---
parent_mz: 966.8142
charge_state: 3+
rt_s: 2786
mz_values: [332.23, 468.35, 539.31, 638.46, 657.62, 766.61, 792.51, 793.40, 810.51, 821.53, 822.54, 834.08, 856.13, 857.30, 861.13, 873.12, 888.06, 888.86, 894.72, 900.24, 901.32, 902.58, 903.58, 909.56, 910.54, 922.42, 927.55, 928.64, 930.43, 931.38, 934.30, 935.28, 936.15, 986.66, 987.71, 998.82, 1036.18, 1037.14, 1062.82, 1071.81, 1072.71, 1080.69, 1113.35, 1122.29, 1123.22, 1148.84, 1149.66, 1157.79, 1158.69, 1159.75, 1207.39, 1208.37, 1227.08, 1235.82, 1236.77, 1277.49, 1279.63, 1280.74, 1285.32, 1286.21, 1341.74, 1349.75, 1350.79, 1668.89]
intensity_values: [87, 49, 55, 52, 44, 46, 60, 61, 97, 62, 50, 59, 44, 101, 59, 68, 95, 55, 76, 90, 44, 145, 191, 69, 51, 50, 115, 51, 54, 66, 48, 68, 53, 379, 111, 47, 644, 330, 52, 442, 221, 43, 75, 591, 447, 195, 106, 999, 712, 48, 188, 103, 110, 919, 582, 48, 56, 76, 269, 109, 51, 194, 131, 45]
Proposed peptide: TVEVGVATAVAPHC(+57.02)QVGC(+57.02)GALC(+57.02)TLDGKK
Match probability: 99%
Mods: carbamidomethylation on C14, carbamidomethylation on C18 and carbamidomethylation on C22
Monoisotopic mass: 2897.4198 Da
Error: +0.3 ppm
Matched intensity: 55%
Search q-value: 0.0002
Protein match: Uncharacterized protein (TCDM_06028, V5BCY2)
Residues: 78-105
Stretches of unproven order: T1-V2, A11-P12, C14-V16, G17-L21, C22-D25, G26-K28
Peak labels: 332.23: y3, 821.53: y7, 1279.63: y12, 834.08: y15^2+, 902.58: y16^2+, 986.66: y18^2+, 1036.18: y19^2+, 1071.81: y20^2+, 1122.29: y21^2+, 1157.79: y22^2+, 1207.39: y23^2+, 1235.82: y24^2+, 1285.32: y25^2+, 857.30: y25^3+, 1349.75: y26^2+, 900.24: y26^3+, 927.55: b10, 1148.84: y22-H2O^2+, 638.46: b7-H2O, 909.56: b10-H2O, 810.51: b16^2+ or b9-H2O, 910.54: b10-H2O isotope, 928.64: b10 isotope

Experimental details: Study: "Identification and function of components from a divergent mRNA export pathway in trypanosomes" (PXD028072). Source species: Trypanosoma cruzi Dm28c. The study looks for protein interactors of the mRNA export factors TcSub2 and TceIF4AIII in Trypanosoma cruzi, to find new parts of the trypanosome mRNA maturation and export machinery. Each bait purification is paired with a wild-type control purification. The sample: strain: Dm28c; genotype: wild type. Enzymatic digestion was performed using trypsin. The mass spectrometer was LTQ Orbitrap XL ETD. Expect fragment mass errors of up to 0.5 m/z.